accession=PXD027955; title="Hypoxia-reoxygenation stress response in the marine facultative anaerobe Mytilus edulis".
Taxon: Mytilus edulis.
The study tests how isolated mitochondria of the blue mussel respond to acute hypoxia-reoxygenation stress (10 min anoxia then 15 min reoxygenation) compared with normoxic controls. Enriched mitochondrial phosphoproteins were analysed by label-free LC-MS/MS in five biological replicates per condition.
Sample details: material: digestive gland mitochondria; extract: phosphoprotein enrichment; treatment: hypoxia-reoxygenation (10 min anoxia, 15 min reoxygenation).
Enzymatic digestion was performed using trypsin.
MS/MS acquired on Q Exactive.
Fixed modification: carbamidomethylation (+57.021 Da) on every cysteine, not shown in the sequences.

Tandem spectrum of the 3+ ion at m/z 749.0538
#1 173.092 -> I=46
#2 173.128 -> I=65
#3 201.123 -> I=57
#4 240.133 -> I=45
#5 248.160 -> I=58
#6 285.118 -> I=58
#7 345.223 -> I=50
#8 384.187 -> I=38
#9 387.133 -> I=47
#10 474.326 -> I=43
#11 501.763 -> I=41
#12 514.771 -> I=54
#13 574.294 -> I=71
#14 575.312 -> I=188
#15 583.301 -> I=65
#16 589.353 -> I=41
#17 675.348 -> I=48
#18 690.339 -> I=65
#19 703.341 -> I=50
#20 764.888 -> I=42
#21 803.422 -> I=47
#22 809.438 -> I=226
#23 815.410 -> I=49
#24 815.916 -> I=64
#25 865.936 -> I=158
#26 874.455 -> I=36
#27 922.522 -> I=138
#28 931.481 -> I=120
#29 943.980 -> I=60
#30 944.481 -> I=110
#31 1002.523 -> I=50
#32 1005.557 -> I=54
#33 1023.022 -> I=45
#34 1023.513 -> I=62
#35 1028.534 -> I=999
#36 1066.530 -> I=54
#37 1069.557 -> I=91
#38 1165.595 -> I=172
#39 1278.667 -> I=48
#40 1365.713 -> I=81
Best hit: LSGTGVTTYSLHPGAIDTELGR, near certain, 99%
Chemical formula: C97H157N27O34
Calculated monoisotopic mass: 2244.1386 Da
Error: +0.4 ppm
Taxon: Mytilus edulis
Precursor neutral mass: 2244.140 Da
Residues whose order the peaks leave open: G3-T4, G5-V6, T18-E19, L20-R22
Fragment assignments:
mz,ion
173.128,a2
201.123,b2
240.133,b3-H2O
345.223,y3
514.771,y10(2+)
574.294,y11-H2O(2+)
575.312,y5
583.301,y11(2+)
690.339,y6
764.888,y14(2+)
803.422,y7
815.410,y15(2+)
815.916,y15(2+)+i
865.936,y16(2+)
874.455,y8
931.481,y9
943.980,y18(2+)
944.481,y18(2+)+i
1023.022,y20(2+)
1028.534,y10
1066.530,y21(2+)
1165.595,y11
1278.667,y12
1365.713,y13
Likely co-fragmented peptide: TAEQM[Oxidation]LGYDLITK (2+, m/z 749.88): b2 173.092, y2 248.160, y4 474.326, y5 589.353, y7 809.438, y8 922.522, y9 1069.557